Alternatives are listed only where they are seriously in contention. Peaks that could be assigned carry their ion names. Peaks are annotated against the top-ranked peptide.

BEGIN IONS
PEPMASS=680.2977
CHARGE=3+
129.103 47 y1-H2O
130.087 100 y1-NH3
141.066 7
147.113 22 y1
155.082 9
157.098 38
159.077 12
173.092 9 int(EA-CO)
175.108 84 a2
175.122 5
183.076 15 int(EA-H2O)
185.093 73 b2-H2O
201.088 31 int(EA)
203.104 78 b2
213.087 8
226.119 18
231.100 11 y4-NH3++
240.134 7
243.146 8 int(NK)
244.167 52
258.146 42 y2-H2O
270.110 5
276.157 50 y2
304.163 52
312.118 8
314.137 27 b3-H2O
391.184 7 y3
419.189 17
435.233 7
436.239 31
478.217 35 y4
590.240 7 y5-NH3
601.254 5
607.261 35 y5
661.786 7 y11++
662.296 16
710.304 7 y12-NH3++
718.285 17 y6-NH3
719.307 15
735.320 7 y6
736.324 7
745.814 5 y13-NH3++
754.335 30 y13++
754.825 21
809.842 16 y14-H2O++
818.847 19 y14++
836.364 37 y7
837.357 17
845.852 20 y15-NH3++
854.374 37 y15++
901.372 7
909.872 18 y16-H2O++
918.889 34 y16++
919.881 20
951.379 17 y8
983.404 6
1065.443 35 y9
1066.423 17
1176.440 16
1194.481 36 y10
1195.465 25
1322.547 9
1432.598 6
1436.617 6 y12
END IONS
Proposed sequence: TTEAEANKENDTQESDEK
Confidence in the match: confident, 99%
Other contenders: none in contention
Modified residues: none
Molecular formula: C79H127N23O40
Calculated mass: 2037.8611 Da
Precursor error: +5.0 ppm
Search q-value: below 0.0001
Stretches of unproven order: none

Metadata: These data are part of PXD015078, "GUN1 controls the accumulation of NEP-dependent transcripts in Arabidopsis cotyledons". Source organism: Arabidopsis thaliana. Soluble protein extracts from 6-day-old seedlings grown on plates with or without the plastid translation inhibitor lincomycin were analysed by DDA proteomics to find chloroplast transit peptide fragments. Wild type and gun1 mutants were compared; the runs here are wild type (Col-0) only. The sample: strain: Col-0; genotype: wild type; material: seedlings (cotyledons); treatment: lincomycin; time: 6 days after sowing; extract: soluble protein fraction. Proteins were digested with trypsin. The instrument in this experiment was Q Exactive.